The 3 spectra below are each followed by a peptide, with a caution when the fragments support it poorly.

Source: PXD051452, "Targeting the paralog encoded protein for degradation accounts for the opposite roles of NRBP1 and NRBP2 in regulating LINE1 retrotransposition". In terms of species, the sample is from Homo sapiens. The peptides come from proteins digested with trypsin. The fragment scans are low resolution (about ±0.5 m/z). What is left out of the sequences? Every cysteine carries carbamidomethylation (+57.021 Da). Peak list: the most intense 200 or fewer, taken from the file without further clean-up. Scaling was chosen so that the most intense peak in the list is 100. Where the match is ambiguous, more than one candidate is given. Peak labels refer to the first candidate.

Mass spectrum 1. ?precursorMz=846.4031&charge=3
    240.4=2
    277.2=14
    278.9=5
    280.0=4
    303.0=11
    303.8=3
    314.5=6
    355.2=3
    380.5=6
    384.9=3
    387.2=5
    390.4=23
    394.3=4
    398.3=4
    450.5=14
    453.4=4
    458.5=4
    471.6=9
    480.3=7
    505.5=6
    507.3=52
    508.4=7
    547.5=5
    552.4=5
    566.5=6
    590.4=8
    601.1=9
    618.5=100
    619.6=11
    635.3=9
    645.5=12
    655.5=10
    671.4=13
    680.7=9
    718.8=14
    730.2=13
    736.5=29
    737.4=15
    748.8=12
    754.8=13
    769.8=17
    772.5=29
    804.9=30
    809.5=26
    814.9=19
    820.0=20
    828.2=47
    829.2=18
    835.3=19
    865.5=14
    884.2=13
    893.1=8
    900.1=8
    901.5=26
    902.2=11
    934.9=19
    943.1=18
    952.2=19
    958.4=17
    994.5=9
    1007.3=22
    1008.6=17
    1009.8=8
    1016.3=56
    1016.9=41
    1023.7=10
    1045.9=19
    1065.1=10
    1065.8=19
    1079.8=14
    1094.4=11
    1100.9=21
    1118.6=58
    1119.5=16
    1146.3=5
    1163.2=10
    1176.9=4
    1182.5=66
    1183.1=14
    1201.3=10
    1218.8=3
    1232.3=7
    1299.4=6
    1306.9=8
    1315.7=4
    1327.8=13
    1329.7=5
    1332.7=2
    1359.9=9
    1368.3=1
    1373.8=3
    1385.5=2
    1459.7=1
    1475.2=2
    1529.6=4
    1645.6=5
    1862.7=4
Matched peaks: 618.5 is y5-NH3+, 1182.5 is b20++, 1016.3 is b17++, 507.3 is y4+, 828.2 is b14-H2O++, 736.5 is y6+, 772.5 is b13++, 901.5 is b15++, 1007.3 is b17-H2O++, 952.2 is b16++, 1065.8 is y9+, 943.1 is b16-H2O++, 737.4 is y6+ M+1, 450.5 is y3+, 865.5 is y7+, 671.4 is b11-H2O++, 619.6 is y5-NH3+ M+1, 303.0 is y2+, 994.5 is y8+, 680.7 is b11++, 635.3 is y5+, 1306.9 is y11+, 508.4 is y4+ M+1, 552.4 is b9++
Ranking:
1. LQE[Methyl]DKEQM[Oxidation]AQQLAEETQGFQR, probability 0.40
2. LQEDKE[Methyl]QM[Oxidation]AQQLAEETQGFQR, probability 0.25
3. LQED[Methyl]KEQM[Oxidation]AQQLAEETQGFQR, probability 0.10
4. LQEDK[Methyl]EQM[Oxidation]AQQLAEETQGFQR, probability 0.05
5. other, probability 0.20

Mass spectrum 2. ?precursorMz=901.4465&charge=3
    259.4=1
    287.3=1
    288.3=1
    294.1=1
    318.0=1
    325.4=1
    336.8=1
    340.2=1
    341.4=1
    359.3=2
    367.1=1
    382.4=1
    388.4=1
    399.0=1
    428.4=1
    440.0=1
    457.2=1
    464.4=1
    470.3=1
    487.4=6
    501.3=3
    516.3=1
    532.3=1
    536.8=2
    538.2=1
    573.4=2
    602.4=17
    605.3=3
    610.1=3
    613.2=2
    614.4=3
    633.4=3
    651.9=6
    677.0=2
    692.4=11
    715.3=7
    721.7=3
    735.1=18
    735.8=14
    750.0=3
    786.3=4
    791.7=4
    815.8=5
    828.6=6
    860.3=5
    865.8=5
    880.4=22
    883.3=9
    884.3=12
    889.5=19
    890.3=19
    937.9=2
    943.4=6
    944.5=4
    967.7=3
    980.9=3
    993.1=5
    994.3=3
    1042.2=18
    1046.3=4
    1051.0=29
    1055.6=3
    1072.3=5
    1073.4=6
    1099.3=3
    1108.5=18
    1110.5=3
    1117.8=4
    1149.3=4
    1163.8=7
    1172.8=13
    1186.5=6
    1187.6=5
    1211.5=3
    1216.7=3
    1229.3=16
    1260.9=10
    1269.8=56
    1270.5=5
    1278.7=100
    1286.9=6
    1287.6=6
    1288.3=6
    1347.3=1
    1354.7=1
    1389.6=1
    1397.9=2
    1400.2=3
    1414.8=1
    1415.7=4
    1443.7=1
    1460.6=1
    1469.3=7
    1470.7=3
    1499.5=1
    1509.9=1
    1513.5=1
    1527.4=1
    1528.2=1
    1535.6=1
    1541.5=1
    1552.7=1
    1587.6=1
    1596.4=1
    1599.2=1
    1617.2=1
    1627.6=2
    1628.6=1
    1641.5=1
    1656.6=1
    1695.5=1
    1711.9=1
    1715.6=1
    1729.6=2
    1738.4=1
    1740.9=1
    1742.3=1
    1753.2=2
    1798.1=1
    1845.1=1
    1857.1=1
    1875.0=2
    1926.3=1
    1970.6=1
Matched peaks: -
Ranking: unknown

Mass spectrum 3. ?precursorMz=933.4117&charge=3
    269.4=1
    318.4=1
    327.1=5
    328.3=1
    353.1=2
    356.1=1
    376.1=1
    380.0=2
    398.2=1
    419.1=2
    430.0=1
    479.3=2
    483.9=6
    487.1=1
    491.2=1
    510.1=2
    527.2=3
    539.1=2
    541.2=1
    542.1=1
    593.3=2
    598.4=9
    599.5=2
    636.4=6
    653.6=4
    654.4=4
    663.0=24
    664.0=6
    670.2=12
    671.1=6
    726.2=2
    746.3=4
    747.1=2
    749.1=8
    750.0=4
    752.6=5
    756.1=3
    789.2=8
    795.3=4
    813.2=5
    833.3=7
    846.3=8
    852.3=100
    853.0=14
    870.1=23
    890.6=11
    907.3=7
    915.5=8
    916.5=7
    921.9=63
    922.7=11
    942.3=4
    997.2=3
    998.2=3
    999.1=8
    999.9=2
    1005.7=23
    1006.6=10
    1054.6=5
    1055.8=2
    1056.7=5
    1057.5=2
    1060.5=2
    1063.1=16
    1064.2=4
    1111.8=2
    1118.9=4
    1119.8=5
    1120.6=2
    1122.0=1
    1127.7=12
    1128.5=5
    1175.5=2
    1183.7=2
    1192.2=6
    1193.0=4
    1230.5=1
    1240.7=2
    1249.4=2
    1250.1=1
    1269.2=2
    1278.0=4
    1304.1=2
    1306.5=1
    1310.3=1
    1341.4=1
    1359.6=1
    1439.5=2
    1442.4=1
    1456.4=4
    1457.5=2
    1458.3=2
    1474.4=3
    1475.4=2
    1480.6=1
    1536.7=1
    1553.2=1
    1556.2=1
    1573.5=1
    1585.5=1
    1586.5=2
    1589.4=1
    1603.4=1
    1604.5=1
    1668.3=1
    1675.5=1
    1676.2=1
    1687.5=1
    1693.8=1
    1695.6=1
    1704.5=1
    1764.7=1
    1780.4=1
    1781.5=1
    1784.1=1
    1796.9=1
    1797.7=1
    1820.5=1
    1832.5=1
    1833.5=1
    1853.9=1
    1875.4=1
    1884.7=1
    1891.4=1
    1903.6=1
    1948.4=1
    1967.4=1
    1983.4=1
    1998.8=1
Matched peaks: 852.3 is y22+++, 663.0 is y11++, 870.1 is y15++, 1005.7 is y17++, 1063.1 is y18++, 853.0 is b15++, 1127.7 is y19++, 890.6 is y23+++, 598.4 is y10++, 749.1 is y13++, 483.9 is y8++, 636.4 is y5-NH3+, 1192.2 is y20++, 813.2 is y14++, 327.1 is y5++, 795.3 is y20+++, 1456.4 is b13-H2O+, 653.6 is y5+, 1474.4 is b13+, 527.2 is b5-H2O+, 1475.4 is b13+ M+1, 1060.5 is b9+
Ranking:
1. EDGNEEDKE[Methyl]NQGDETQGQQPPQRR, probability 0.65
2. EDGNEEDK[Methyl]ENQGDETQGQQPPQRR, probability 0.15
3. other, probability 0.20